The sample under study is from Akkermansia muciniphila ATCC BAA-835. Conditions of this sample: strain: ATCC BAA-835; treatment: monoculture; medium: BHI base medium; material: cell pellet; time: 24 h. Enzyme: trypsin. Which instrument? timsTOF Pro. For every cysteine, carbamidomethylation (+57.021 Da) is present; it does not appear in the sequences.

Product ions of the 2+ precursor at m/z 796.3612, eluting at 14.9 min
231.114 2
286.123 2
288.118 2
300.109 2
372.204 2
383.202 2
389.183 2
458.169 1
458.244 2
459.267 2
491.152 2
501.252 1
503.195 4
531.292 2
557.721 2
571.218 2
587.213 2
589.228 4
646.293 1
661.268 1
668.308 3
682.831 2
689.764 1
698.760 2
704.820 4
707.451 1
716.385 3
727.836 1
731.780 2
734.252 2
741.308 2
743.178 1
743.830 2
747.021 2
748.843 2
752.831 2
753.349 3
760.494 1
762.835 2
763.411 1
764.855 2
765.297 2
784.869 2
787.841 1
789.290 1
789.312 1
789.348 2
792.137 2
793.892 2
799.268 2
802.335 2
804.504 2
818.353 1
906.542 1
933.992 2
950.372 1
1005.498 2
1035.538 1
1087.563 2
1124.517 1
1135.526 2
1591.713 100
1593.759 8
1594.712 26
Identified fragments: 459.267 y4; 716.385 y6 +WA; 589.228 b6; 789.312 b8 +AE; 743.830 y14-H2O 2+; 571.218 b6-H2O; 787.841 p-NH3 2+; 1591.713 p
Best match: SPMGESAESWAAVNR (confidence 70%)